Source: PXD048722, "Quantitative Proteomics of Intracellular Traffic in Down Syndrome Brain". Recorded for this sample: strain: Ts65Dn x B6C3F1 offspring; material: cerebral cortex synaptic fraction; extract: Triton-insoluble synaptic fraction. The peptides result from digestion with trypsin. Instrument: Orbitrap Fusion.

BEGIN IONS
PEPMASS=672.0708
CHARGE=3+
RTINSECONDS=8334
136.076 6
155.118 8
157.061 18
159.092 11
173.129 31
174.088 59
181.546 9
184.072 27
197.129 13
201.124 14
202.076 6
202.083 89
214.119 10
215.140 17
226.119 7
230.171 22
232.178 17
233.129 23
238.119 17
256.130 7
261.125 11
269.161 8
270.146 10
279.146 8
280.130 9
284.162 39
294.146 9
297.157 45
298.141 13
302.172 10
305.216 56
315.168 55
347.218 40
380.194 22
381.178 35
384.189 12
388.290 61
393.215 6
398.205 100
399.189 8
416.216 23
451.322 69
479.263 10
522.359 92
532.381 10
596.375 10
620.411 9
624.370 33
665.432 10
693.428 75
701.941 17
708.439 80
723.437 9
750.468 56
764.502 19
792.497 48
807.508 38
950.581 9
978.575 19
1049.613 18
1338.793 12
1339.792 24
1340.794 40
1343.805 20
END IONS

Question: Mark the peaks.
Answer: 451.322 y1 +K[TMTpro]; 522.359 y2 +A; 708.439 y3 +W; 807.508 y4 +V; 620.411 y5 2+ +K[TMTpro]; 701.941 y6 2+ +Y; 750.468 y7 2+ +P; 950.581 y11 2+; 202.083 b2 +NS; 315.168 b3 +I; 416.216 b4 +T; 693.428 y6-NH3 2+; 184.072 b2-H2O; 297.157 b3-H2O; 298.141 b3-NH3; 398.205 b4-H2O; 399.189 b4-NH3; 174.088 a2; 173.129 int SI-CO; 197.129 int VP; 201.124 int SI; 215.140 int IT; 233.129 int PY-CO; 261.125 int PY; 284.162 int SIT-H2O; 302.172 int SIT; 532.381 int K[TMTpro]V; 596.375 int YK[TMTpro]; 792.497 int VPYK[TMTpro]; 978.575 int PYK[TMTpro]VW; 1049.613 int PYK[TMTpro]VWA; 136.076 Imm-Y; 159.092 Imm-W; 305.216 tag ion

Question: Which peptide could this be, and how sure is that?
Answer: NSITVPYK[TMTpro]VWAK[TMTpro] (0.99)